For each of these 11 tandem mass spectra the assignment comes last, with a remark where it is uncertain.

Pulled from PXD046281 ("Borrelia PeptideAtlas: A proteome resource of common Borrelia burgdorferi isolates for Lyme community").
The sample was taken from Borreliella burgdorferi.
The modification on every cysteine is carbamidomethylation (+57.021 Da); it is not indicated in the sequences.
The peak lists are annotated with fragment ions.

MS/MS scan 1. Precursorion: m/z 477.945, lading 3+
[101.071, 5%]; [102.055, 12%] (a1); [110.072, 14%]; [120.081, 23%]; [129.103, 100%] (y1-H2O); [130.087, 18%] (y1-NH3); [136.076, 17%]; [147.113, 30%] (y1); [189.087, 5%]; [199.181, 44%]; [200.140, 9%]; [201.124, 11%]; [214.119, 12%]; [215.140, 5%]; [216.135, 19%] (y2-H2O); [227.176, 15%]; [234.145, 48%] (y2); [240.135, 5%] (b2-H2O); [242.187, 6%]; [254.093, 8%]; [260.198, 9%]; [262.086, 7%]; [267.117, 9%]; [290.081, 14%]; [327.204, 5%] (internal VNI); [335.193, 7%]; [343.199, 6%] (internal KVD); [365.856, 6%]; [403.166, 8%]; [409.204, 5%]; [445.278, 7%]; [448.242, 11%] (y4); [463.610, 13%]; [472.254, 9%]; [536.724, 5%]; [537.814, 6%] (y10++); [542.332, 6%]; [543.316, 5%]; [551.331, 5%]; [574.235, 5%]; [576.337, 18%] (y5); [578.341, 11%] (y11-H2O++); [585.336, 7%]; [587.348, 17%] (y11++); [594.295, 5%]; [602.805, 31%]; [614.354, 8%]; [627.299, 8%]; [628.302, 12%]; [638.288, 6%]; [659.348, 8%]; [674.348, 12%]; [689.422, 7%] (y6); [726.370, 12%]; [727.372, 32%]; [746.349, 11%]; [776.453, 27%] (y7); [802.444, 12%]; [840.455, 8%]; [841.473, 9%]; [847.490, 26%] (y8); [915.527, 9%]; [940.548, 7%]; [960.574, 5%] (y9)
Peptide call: [+42.0106]-SKVNIASIKVDSK with an M+1 precursor, 0.95

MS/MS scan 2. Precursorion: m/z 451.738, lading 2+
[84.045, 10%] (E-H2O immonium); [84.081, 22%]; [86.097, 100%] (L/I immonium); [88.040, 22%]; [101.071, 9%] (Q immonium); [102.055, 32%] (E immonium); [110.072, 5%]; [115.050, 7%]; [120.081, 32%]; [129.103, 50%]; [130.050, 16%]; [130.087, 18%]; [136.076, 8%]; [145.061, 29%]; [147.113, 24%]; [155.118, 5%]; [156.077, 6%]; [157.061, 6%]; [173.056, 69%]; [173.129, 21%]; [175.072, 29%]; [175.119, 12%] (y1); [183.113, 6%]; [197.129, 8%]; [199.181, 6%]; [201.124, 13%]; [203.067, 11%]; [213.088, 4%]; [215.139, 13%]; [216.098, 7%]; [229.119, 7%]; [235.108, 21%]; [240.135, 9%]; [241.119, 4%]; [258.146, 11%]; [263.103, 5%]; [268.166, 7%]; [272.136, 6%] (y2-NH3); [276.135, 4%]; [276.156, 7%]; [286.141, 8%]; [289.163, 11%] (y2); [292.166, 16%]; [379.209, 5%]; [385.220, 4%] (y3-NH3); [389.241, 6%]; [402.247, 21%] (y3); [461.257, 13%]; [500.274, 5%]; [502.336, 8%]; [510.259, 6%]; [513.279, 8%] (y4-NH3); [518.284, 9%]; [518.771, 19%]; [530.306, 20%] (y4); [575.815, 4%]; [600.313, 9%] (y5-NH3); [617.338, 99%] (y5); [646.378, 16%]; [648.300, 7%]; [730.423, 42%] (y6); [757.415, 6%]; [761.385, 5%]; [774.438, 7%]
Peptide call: [+42.0106]-EISQLNR with an M+1 precursor, 0.90

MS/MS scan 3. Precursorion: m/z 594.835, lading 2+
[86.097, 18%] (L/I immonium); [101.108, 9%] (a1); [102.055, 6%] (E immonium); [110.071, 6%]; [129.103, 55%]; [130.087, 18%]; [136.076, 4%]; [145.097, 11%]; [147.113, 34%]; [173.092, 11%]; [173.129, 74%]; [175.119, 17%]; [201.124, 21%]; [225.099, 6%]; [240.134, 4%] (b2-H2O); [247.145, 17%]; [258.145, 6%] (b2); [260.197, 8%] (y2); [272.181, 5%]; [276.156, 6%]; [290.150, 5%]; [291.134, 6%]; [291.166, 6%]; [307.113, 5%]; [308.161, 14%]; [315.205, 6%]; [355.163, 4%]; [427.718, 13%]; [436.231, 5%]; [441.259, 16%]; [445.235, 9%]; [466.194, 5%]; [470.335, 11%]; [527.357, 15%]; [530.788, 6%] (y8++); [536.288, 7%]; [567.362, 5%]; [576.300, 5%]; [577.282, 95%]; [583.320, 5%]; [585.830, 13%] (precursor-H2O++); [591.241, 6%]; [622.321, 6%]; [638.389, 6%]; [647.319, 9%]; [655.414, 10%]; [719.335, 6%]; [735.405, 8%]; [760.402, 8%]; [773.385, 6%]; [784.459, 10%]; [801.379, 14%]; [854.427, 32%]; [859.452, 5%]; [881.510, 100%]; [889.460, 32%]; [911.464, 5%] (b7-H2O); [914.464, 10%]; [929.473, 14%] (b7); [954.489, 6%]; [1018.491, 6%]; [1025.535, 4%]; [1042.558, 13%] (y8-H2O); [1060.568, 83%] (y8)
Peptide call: KEILQDW[+15.9949]KI, 0.99

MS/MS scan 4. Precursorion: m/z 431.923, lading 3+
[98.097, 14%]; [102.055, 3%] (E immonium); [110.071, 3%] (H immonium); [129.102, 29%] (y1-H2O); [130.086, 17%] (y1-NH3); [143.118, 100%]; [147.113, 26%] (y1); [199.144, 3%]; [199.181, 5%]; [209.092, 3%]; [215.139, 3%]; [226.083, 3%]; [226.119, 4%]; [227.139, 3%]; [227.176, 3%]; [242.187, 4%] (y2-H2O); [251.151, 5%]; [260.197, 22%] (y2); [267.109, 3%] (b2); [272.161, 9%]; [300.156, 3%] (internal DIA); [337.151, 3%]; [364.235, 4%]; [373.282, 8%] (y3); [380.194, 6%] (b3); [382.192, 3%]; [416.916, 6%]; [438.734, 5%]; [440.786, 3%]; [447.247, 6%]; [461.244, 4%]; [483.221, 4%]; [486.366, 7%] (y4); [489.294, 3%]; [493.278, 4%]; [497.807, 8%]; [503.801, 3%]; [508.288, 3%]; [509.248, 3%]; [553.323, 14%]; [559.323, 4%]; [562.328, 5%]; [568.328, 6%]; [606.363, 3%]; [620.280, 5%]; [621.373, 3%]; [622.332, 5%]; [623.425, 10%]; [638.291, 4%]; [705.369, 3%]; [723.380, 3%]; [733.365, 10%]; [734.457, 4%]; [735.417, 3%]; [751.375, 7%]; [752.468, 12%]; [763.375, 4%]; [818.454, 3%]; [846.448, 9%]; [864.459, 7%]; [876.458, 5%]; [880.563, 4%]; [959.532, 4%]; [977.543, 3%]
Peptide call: [+42.0106]-HSIEDIALILK, 0.90

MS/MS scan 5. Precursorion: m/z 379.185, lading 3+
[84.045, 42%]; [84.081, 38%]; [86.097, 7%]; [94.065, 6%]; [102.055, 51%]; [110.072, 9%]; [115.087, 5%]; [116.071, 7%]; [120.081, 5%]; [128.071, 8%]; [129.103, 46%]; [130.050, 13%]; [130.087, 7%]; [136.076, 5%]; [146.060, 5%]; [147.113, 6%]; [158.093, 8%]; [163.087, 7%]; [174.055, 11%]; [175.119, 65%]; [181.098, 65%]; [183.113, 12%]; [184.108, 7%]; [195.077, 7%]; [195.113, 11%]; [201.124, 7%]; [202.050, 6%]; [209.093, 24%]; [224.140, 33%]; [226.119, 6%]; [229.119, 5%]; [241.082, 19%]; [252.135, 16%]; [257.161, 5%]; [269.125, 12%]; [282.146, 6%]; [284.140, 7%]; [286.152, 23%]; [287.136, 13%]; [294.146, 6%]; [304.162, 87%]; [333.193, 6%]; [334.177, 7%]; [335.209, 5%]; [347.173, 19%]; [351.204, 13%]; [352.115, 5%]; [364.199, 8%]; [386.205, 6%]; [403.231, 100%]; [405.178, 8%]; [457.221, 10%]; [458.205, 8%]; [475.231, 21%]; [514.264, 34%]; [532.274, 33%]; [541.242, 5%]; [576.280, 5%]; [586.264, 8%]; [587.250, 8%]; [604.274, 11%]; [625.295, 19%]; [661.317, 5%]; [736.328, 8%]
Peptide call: no reliable match

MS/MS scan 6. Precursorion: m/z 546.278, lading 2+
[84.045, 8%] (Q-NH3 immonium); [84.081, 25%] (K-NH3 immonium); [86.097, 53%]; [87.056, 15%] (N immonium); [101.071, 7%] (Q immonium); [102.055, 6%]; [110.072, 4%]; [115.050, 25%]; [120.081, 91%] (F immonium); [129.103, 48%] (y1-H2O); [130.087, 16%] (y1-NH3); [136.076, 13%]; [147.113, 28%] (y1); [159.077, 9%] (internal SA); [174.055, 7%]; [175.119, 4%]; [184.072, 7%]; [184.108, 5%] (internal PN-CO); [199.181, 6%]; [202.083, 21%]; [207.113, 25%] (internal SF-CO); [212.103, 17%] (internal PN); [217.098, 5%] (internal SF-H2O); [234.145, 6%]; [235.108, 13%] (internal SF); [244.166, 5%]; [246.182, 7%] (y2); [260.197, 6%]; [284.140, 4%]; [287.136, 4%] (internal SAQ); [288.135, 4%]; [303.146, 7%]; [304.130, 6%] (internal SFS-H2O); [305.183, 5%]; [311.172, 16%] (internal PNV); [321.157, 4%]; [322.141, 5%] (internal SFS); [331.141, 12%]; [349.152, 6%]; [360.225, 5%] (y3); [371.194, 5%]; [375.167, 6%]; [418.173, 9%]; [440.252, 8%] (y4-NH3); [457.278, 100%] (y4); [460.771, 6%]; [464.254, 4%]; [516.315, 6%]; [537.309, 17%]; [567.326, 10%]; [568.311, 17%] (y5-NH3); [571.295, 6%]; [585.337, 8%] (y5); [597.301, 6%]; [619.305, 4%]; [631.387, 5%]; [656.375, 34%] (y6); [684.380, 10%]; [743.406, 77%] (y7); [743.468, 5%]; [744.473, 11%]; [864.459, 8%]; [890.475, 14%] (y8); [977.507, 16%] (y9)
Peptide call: [+42.0106]-ASFSAQPNVK with an M+1 precursor, 0.90

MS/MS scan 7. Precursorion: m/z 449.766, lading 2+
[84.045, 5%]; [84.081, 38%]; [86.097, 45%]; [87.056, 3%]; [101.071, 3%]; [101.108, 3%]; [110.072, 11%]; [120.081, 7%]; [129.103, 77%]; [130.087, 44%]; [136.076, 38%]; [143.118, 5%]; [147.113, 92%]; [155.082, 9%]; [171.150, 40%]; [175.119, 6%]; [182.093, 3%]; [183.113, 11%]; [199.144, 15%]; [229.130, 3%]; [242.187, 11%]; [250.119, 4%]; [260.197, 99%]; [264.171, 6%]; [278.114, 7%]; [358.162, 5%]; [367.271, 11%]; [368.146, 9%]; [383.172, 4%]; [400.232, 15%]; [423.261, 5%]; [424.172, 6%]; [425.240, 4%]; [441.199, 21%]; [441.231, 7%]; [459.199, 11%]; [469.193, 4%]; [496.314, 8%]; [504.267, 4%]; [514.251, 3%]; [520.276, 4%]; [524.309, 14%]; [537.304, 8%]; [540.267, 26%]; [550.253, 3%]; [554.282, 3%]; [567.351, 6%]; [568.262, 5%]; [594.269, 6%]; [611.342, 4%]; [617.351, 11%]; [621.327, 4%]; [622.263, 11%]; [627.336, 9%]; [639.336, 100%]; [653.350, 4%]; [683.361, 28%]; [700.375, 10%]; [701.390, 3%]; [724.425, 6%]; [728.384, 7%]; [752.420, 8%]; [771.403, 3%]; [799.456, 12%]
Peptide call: not identified

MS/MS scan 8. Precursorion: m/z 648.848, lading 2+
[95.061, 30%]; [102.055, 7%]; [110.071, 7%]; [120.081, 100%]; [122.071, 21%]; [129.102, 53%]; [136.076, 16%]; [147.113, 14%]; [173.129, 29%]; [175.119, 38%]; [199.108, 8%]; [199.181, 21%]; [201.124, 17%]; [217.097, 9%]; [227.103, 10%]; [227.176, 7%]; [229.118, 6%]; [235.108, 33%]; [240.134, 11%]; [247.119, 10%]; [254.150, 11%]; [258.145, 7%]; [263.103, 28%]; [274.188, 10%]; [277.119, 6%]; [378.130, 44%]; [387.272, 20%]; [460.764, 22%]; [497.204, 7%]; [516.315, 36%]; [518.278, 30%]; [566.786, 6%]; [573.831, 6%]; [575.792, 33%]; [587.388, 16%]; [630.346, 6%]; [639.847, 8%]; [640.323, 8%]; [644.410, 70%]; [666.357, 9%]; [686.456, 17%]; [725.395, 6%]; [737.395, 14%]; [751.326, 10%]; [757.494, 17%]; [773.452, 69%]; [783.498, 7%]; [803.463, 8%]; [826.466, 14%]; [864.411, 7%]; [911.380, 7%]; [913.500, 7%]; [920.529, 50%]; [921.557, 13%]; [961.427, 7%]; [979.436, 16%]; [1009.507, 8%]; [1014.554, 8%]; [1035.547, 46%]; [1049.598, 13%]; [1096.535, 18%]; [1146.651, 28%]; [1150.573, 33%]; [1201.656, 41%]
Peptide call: no peptide assigned

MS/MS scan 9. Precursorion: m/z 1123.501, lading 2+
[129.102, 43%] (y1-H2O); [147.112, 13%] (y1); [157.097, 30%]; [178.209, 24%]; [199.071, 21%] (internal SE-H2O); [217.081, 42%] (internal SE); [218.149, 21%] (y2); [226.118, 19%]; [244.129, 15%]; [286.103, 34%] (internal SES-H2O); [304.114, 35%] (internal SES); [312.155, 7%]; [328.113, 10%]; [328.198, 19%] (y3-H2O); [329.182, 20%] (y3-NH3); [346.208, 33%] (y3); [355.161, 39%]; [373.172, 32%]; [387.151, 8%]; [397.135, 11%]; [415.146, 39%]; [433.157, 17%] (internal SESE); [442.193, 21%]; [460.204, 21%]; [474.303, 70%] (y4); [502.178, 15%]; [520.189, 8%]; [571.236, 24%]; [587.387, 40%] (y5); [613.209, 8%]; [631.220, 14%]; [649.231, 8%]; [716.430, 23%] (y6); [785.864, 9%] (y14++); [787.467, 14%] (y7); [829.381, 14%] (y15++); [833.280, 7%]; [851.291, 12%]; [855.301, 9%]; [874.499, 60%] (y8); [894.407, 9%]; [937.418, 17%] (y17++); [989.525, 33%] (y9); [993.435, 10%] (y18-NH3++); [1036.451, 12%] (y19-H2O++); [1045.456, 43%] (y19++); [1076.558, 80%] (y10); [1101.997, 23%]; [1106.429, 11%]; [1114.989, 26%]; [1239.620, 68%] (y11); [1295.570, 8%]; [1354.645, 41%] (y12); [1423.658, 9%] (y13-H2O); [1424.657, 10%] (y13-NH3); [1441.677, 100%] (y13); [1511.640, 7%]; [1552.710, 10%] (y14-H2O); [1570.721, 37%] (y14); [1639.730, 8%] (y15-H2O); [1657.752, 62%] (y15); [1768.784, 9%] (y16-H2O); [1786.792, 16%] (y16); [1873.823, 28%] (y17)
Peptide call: [+42.0106]-ISESESESDYSDSAEIKQAK with an M+1 precursor, 0.99

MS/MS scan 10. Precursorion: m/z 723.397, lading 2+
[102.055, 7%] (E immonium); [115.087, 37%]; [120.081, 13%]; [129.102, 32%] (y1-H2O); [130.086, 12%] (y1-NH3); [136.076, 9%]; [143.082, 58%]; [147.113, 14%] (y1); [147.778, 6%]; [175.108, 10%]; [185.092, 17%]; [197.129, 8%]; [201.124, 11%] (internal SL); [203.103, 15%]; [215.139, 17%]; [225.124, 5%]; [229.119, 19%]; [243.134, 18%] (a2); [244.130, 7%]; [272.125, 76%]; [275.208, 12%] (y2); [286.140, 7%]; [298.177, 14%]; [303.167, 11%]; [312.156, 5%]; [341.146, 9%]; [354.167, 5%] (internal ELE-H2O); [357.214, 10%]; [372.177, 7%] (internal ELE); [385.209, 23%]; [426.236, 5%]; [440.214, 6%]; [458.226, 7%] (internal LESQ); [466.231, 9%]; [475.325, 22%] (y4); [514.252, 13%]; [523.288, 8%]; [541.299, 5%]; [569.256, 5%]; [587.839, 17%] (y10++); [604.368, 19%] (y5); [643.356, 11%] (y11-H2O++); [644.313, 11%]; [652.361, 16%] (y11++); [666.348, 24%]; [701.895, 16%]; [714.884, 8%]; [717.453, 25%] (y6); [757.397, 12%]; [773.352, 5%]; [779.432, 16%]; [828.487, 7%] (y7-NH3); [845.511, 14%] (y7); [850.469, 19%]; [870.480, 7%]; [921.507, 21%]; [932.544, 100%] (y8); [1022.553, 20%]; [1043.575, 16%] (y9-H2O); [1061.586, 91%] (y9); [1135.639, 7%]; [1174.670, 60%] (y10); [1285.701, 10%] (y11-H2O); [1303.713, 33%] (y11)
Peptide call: [+42.0106]-VELESQLESLKK with an M+1 precursor, 0.90

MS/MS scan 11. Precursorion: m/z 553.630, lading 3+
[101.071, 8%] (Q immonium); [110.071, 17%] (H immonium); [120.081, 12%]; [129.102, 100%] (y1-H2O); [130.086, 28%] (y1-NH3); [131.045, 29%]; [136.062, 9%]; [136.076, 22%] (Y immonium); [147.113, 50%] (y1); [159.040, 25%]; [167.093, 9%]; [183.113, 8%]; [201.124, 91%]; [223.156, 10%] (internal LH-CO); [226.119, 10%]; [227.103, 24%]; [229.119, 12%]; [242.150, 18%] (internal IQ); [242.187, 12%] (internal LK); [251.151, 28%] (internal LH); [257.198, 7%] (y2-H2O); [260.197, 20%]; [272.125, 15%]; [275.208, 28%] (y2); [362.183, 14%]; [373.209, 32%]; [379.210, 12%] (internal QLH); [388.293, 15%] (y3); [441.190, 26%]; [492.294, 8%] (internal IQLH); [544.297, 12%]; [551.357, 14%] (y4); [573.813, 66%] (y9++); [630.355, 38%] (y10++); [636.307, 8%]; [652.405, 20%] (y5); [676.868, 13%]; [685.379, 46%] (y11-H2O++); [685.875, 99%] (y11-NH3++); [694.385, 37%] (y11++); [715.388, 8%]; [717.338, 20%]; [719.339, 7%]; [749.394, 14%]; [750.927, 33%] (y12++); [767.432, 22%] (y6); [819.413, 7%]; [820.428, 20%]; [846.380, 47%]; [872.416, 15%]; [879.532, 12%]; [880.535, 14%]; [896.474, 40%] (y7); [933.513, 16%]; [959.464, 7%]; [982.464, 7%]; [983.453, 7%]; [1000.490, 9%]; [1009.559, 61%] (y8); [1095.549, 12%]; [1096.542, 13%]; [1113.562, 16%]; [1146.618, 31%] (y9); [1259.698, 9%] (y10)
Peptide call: [+42.0106]-DIQLHLEDTYLKK with an M+1 precursor, 0.99